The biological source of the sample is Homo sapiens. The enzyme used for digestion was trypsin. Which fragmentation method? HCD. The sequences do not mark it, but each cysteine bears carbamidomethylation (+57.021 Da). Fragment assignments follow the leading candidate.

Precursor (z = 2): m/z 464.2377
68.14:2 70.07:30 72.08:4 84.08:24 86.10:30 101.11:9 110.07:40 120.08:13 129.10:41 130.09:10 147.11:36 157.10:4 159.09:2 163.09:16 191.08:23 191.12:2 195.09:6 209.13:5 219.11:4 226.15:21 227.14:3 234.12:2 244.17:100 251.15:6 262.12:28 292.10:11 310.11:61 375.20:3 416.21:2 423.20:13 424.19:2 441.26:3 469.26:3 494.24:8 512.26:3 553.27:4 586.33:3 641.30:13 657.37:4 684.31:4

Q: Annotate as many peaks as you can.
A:
m/z 147.11: y1 +K
m/z 244.17: y2 +P
m/z 416.21: y4 +GD
m/z 553.27: y5 +H
m/z 191.08: b1 +(carb)-F
m/z 262.12: b2 +A
m/z 375.20: b3 +I
m/z 512.26: b4 +H
m/z 684.31: b6 +GD
m/z 129.10: y1-H2O
m/z 130.09: y1-NH3
m/z 226.15: y2-H2O
m/z 227.14: y2-NH3
m/z 163.09: a1
m/z 234.12: a2
m/z 195.09: int(HG)
m/z 251.15: int(IH)
m/z 310.11: int(HGD)
m/z 423.20: int(IHGD)
m/z 70.07: imm. P
m/z 84.08: imm. K-NH3
m/z 86.10: imm. L/I
m/z 101.11: imm. K
m/z 110.07: imm. H
m/z 120.08: imm. F

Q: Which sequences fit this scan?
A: (carb)-FAIHGDPK
Chance of being right: 99%

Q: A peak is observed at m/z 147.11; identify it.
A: The peak at m/z 147.11 is the ion y1, which here means the last residue (K), charge 1+.

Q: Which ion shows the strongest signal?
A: The ion y2 accounts for m/z 244.17: the last 2 residues (PK), charge 1+.

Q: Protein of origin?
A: Tubulin polymerization-promoting protein family member 3 (TPPP3, Q9BW30), residues 17 to 24.